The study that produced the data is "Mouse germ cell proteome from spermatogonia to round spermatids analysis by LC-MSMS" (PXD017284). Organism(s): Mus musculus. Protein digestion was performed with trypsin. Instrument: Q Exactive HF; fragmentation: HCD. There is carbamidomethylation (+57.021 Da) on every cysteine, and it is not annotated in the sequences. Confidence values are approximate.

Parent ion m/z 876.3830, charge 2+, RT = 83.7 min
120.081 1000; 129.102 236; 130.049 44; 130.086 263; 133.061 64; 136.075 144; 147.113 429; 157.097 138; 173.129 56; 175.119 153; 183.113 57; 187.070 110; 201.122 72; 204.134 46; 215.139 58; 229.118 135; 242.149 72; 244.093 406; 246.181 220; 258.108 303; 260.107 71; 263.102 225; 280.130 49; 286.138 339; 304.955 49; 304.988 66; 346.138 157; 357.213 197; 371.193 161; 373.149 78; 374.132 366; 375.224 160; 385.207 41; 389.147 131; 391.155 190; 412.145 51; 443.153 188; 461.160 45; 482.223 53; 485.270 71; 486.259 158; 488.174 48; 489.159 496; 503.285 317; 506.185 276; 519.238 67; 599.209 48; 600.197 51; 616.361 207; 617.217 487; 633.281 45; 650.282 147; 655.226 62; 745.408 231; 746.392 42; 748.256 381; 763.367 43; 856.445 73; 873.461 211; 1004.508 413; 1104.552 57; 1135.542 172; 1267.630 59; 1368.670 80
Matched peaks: 147.113 y1, 246.181 y2, 375.224 y3, 503.285 y4, 616.361 y5, 745.408 y6, 873.461 y7, 1004.508 y8, 1135.542 y9, 763.367 y12²⁺, 374.132 b3, 489.159 b4, 617.217 b5, 748.256 b6, 129.102 y1-H2O, 130.086 y1-NH3, 357.213 y3-H2O, 485.270 y4-H2O, 486.259 y4-NH3, 856.445 y7-NH3, 599.209 b5-H2O, 600.197 b5-NH3, 346.138 a3, 201.122 int EV-CO, 229.118 int EV, 242.149 int IQ, 244.093 int DQ, 258.108 int QE, 260.107 int QM, 263.102 int DF, 371.193 int QEI, 389.147 int MQE, 506.185 int DFDQ, 120.081 imm(F)
Interpretation: (-17.03)-QDFDQMMQEIQEVK (prob. 99%)
Mods: cyclisation to pyroglutamate on the N-terminus | Calculated mass: 1750.7542 Da | Precursor error: -1.6 ppm | Backbone bonds with an ion: 12 of 13 | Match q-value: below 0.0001 | From protein: Proton-coupled zinc antiporter SLC30A9, mitochondrial (Slc30a9, Q5IRJ6) | Residues: 508-521
Probable co-eluting peptide: VGEVTYVELLMDAEGK (2+), giving 157.097 b2, 204.134 y2, 286.138 b3, 385.207 b4, 519.238 y5, 650.282 y6, 1104.552 y10, 1368.670 y12